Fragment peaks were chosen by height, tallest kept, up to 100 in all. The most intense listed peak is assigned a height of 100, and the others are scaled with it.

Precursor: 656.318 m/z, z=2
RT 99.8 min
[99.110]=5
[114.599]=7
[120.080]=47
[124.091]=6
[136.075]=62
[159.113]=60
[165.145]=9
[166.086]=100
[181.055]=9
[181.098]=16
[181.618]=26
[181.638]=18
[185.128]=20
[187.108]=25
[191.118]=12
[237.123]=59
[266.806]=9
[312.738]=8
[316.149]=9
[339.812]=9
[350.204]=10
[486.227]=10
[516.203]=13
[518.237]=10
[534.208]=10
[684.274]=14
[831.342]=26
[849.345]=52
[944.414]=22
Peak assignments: 166.09 is y1 +F | 237.12 is y2 +A | 350.20 is y3 +L | 187.11 is b2 +SV | 316.15 is b3 +E | 849.35 is b8 | 831.34 is b8-H2O | 944.41 is b9-H2O | 159.11 is a2 | 185.13 is int. LA | 120.08 is imm. F
Best hit: SVETSSEEILAF 99%
Formula: C57H90N12O23; Calculated monoisotopic mass: 1310.6242 Da; Matched intensity: 63%; Bonds covered: 6 of 11; Neutral mass: 1310.621 Da; Specificity: one end was not made by the enzyme; Order not shown by the fragments: S1-V2, T4-E8

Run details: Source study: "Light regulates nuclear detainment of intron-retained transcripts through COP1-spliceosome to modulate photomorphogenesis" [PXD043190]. Taxonomy: Arabidopsis thaliana. Experimental condition: genotype: DCS1 overexpression (YFP tag); treatment: immunoprecipitation bait DCS1 (YFP tag). Enzyme used for proteolysis: trypsin. Instrument used: Orbitrap Fusion. Fragmentation used: HCD.